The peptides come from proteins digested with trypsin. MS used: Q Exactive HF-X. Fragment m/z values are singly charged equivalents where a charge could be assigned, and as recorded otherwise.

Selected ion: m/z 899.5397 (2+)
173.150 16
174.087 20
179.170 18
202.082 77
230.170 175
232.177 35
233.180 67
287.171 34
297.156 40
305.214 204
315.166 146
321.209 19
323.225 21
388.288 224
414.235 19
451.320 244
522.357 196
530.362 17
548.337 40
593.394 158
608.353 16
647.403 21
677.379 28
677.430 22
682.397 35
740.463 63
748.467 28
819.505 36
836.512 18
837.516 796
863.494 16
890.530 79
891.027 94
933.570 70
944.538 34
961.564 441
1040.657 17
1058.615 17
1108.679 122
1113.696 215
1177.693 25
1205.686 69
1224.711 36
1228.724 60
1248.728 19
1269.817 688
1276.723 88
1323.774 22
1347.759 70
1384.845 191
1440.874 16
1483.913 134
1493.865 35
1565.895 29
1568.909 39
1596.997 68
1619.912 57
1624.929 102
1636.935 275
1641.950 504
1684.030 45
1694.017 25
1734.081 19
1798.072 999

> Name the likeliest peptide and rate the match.
* NSLVDK(+304.21)PFAAK(+304.21), probability 0.99

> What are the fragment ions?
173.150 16 ?
174.087 20 a2
179.170 18 ?
202.082 77 b2
230.170 175 ?
232.177 35 ?
233.180 67 ?
287.171 34 a3
297.156 40 b3-H2O
305.214 204 tag ion
315.166 146 b3
321.209 19 ?
323.225 21 ?
388.288 224 ?
414.235 19 b4
451.320 244 y1
522.357 196 y2
530.362 17 internal-K(+304.21)P
548.337 40 internal-DK(+304.21)
593.394 158 y3
608.353 16 ?
647.403 21 internal-VDK(+304.21)
677.379 28 ?
677.430 22 internal-K(+304.21)PF
682.397 35 ?
740.463 63 y4
748.467 28 internal-K(+304.21)PFA
819.505 36 ?
836.512 18 ?
837.516 796 y5
863.494 16 ?
890.530 79 parent-H2O(2+)
891.027 94 parent-NH3(2+)
933.570 70 a6
944.538 34 b6-NH3
961.564 441 b6
1040.657 17 ?
1058.615 17 b7
1108.679 122 ?
1113.696 215 ?
1177.693 25 a8
1205.686 69 b8
1224.711 36 ?
1228.724 60 ?
1248.728 19 a9
1269.817 688 y6
1276.723 88 b9
1323.774 22 ?
1347.759 70 b10
1384.845 191 y7
1440.874 16 ?
1483.913 134 y8
1493.865 35 ?
1565.895 29 ?
1568.909 39 ?
1596.997 68 y9
1619.912 57 ?
1624.929 102 ?
1636.935 275 ?
1641.950 504 ?
1684.030 45 y10
1694.017 25 ?
1734.081 19 ?
1798.072 999 parent

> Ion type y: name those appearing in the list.
y1, y2, y3, y4, y5, y6, y7, y8, y9 and y10.